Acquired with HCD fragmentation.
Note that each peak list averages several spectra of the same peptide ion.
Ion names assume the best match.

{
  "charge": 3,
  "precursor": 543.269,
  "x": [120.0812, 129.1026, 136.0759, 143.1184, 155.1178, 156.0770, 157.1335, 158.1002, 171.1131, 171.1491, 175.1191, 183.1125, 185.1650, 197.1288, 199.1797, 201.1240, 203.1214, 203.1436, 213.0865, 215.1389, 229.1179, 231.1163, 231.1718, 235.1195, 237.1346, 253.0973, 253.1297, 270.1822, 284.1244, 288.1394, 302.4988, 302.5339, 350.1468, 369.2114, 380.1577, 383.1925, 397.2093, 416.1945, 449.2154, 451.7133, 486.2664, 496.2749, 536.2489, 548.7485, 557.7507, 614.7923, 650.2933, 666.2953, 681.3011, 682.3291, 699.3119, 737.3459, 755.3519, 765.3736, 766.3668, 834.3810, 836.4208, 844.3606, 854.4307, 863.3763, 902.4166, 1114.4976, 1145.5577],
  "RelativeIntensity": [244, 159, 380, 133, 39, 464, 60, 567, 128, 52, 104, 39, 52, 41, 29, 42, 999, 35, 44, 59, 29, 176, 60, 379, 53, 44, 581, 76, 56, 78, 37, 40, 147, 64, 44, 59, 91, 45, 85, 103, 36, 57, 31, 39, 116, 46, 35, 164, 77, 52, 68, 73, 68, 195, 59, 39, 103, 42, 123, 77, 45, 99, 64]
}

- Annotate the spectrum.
  156.0770 y1+ +H
253.1297 y2+ +P
416.1945 y3+ +Y
666.2953 y5+ +SY
902.4166 y7+ +HV
451.7133 y7++
1114.4976 y9+ +PD
557.7507 y9++
231.1163 b2+ +MV
288.1394 b3+ +G
235.1195 y2-H2O+
548.7485 y9-H2O++
203.1214 a2+
143.1184 GL-CO internal
171.1131 GL internal
213.0865 PD internal
237.1346 HV internal
253.0973 DH internal
270.1822 VGL internal
350.1468 PDH internal
449.2154 PDHV internal
536.2489 PDHVS internal
699.3119 PDHVSY internal
136.0759 imm Y

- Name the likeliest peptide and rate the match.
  {"MVGLLPDHVSYYPH": "99%"}

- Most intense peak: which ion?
  At m/z 203.1214: a2+, corresponding to the first 2 residues (MV), charge 1+, minus CO.

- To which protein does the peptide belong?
  Putrescine export system ATP-binding protein SapF (sapF, P0AAH8), residues 136 to 149.

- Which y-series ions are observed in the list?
  y1, y2, y3, y5, y7 and y9.

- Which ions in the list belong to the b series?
  b2 and b3.